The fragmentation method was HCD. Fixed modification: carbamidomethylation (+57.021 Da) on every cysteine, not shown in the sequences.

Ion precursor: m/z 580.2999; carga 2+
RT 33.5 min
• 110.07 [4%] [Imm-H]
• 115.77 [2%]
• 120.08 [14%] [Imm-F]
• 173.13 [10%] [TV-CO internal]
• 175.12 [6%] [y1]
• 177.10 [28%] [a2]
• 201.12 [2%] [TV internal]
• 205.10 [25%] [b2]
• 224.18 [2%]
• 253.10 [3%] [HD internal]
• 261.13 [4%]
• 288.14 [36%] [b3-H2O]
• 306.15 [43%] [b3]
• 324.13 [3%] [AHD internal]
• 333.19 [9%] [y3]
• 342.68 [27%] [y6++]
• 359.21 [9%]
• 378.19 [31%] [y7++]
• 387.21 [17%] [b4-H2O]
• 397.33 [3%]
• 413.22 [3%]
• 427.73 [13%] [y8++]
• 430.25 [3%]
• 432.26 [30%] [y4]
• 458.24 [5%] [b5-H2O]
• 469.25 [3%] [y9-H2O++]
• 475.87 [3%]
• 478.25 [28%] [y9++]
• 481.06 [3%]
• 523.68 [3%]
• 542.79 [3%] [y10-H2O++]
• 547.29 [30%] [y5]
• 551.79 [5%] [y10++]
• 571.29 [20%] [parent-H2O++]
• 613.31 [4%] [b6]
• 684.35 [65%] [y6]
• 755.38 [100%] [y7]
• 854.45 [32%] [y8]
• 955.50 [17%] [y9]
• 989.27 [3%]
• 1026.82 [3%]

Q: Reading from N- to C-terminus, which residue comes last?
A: Arginine, symbol R.

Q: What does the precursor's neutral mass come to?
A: Neutral mass: 1158.585 Da; formula: (m/z − 1.00728) × 2.

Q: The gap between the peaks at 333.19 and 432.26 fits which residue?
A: The step is 99.07; valine (V) has residue mass 99.07 and matches it.

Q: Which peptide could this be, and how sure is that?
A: GFTVAHDVSAR (secure, 99%)

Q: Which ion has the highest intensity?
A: m/z 755.38 is labelled y7, which refers to the last 7 residues (AHDVSAR), charge 1+.